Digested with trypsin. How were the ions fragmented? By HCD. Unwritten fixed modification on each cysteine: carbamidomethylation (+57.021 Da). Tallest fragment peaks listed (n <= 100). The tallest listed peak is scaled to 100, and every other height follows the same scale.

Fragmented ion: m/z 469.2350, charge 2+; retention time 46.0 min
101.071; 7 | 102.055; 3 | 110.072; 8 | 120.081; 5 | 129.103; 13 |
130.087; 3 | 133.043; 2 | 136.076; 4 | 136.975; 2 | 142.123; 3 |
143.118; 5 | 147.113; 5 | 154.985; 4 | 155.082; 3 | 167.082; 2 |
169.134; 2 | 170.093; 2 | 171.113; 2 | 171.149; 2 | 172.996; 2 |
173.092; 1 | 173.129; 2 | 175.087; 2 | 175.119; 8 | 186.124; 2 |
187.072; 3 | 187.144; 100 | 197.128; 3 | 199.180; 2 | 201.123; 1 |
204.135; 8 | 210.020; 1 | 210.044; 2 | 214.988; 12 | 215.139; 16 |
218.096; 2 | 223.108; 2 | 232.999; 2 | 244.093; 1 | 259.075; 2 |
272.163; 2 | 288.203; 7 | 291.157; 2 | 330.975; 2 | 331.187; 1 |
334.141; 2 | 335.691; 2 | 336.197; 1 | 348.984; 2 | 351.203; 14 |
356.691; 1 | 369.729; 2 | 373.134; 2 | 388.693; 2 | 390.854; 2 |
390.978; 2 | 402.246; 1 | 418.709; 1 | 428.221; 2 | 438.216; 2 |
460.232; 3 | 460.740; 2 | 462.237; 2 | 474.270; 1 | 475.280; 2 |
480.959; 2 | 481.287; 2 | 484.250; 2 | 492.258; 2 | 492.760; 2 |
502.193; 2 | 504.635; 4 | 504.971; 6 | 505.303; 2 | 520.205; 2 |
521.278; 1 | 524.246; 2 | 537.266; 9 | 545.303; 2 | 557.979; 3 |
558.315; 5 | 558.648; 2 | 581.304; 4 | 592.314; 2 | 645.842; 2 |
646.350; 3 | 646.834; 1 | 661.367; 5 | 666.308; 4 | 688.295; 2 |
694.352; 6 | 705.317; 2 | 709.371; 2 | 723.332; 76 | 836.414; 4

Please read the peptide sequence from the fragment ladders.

The neutral mass of the precursor (m/z 469.2350, 2+) is 936.455 Da.

Series: y; read from: C-terminus; start: water plus a proton (19.018):
y1 147.113: +128.095 = K
y2 204.135: +57.022 = G
y3 351.203: +147.068 = F
y ion 537.266: +186.063 = possibly W, or A + D, or E + G
y ion 666.308: +129.042 = E
y ion 723.332: +57.024 = G
y ion 836.414: +113.082 = L/I
Step from the last y ion to MH+: 101.05 = T

b ladder from the N-terminus, baseline proton = 1.007:
b2 215.139: +214.132 = possibly L/I + T
b3 272.163: +57.024 = G

Result: TLGE(186.063 Da)FGK, incomplete where a mass is shown. Read L as L or I.

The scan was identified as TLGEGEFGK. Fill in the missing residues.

GE weighs 186.064, for the gap of 186.063.
The whole peptide comes to 936.455 Da, against 936.455 measured.

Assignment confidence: 99%
Fragment matches: y1 147.113; y2 204.135; y3 351.203; y5 537.266; y6 666.308; y7 723.332; y8 836.414; y8++ 418.709; b2 215.139; b3 272.163; y1-H2O 129.103; y1-NH3 130.087; y2-H2O 186.124; y4-H2O 462.237; y7-H2O 705.317; b2-H2O 197.128; a2 187.144; p-H2O++ 460.232; internal LG-CO 143.118; internal LG 171.113; internal GE 187.072; internal GEG 244.093; internal GEF 334.141; internal GEGE 373.134; immonium E 102.055; immonium F 120.081